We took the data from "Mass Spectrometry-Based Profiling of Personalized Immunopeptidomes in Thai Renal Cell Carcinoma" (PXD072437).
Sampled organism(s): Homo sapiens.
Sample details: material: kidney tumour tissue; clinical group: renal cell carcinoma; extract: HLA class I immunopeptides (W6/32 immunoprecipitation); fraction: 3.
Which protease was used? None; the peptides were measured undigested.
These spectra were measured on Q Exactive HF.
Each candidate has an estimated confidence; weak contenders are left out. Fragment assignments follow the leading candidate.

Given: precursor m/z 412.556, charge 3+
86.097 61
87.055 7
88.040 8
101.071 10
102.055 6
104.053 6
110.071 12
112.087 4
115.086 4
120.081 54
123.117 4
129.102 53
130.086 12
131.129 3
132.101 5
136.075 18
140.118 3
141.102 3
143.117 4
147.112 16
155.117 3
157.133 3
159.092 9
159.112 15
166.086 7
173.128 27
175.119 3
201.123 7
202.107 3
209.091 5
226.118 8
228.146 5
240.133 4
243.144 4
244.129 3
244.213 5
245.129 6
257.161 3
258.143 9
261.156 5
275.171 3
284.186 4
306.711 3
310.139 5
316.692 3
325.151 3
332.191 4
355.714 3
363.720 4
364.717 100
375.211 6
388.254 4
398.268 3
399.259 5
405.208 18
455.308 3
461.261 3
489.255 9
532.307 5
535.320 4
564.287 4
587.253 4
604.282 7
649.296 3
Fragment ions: {"86.097": "imm(L/I)", "120.081": "imm(F)", "129.102": "y1-H2O", "147.112": "y1", "130.086": "y1-NH3", "101.071": "imm(Q)", "258.143": "y2-NH3", "489.255": "b4", "88.040": "imm(D)", "604.282": "b5", "87.055": "imm(N)", "245.129": "b4++", "375.211": "b3", "228.146": "b2", "388.254": "y3", "535.320": "y4", "587.253": "b5-NH3", "112.087": "imm(R-NH3)", "461.261": "a4", "257.161": "y2-H2O", "275.171": "y2", "316.692": "y5++"}
Candidate peptides:
1. RAFNDPFIQK	confident
Modifications: none; Chemical formula: C57H86N16O15; Intensity explained: 46%; Bond coverage: 8 of 9; Precursor neutral mass: 1234.646 Da